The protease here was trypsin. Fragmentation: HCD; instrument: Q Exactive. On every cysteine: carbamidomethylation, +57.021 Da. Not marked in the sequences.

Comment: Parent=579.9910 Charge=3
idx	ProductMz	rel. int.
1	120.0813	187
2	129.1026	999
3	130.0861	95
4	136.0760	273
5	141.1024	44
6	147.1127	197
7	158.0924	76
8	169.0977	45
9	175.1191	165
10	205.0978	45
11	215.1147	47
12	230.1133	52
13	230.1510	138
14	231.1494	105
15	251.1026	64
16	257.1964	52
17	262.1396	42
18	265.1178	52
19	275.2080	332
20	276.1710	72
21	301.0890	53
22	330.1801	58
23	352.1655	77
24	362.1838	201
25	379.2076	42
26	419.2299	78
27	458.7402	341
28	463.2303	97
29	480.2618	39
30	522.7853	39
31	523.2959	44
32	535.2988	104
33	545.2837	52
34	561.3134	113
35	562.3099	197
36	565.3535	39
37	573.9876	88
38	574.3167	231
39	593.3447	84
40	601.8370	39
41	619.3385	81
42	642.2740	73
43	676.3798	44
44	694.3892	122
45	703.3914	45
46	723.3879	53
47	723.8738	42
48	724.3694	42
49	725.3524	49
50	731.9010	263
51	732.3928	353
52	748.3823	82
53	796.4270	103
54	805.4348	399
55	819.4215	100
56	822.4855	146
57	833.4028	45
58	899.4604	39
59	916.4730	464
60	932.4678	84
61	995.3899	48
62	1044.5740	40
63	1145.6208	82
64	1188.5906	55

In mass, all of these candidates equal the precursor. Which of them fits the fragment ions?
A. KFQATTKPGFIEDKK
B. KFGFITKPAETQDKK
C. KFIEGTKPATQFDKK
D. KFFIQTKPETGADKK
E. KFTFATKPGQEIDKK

Which one? B, KFGFITKPAETQDKK. Compare the matched b and y ions: 8 for A, 19 for B, 9 for C, 9 for D and 7 for E.

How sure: 99%
Interpreted peaks:
147.1127  y1
275.2080  y2
619.3385  y5
748.3823  y6
819.4215  y7
916.4730  y8
458.7402  y8++
1044.5740  y9
522.7853  y9++
1145.6208  y10
703.3914  y12++
731.9010  y13++
805.4348  y14++
276.1710  b2
480.2618  b4
593.3447  b5
694.3892  b6
822.4855  b7
796.4270  b14++
129.1026  y1-H2O
130.0861  y1-NH3
257.1964  y2-H2O
158.0924  b3-H2O++
463.2303  b4-NH3
676.3798  b6-H2O
601.8370  b11-H2O++
723.8738  b13-NH3++
565.3535  a5
573.9876  prec-H2O+++
574.3167  prec-NH3+++
141.1024  PA-CO internal
169.0977  PA internal
205.0978  FG internal
230.1133  TQ internal
230.1510  TK internal
352.1655  FGF internal
419.2299  GFIT internal
642.2740  PAETQD internal
120.0813  Imm-F
724.3694  b13-NH3++ isotope